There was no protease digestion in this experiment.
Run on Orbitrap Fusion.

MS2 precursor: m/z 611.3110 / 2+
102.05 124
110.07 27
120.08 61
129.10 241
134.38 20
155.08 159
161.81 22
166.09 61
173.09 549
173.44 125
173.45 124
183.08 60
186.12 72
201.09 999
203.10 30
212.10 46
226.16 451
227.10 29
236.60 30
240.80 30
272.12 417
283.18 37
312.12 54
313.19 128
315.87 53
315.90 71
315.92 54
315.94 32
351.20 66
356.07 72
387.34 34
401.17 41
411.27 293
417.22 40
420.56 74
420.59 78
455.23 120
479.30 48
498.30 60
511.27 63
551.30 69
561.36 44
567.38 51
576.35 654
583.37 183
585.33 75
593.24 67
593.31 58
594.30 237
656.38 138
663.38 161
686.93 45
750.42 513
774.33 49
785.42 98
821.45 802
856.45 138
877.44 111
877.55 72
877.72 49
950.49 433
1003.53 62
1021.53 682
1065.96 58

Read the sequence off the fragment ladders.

Given a precursor m/z of 611.3110 and a charge of 2+, the neutral mass equals 1220.607 Da.

In the y series, reading runs from the C-terminus and begins at water plus a proton (19.018):
y1 166.09: +147.07 = F
y3 351.20: +185.11 = a gap (could be G + K, in either order)
y4 479.30: +128.10 = K
y5 576.35: +97.05 = P
y6 663.38: +87.03 = S
y7 750.42: +87.04 = S
y8 821.45: +71.03 = A
y9 950.49: +129.04 = E
y10 1021.53: +71.04 = A
Final y -> MH+: 200.08 = a gap (could be A + E, in either order)

b ions in order from the N-terminus, measured from a proton (1.007):
b2 201.09: +200.08 = a gap (could be A + E, in either order)
b3 272.12: +71.03 = A
b4 401.17: +129.05 = E

Together the steps give [gap 200.08]AEASSPK[gap 185.11]F, with each open stretch written as its mass.

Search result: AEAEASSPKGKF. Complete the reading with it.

AE weighs 200.080, for the gap of 200.08.
GK weighs 185.116, for the gap of 185.11.
Peptide mass: 1220.604 Da (calculated).

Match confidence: very high
Assigned peaks: 201.09 -> b2, 821.45 -> y8, 1021.53 -> y10, 576.35 -> y5, 173.09 -> a2, 750.42 -> y7, 226.16 -> internal PK, 950.49 -> y9, 272.12 -> b3, 411.27 -> internal PKGK, 663.38 -> y6, 313.19 -> internal SPK, 102.05 -> E immonium, 186.12 -> internal KG, 351.20 -> y3, 511.27 -> y10 2+, 1003.53 -> y10-H2O, 166.09 -> y1, 120.08 -> F immonium, 183.08 -> b2-H2O, 479.30 -> y4, 401.17 -> b4, 283.18 -> internal PKG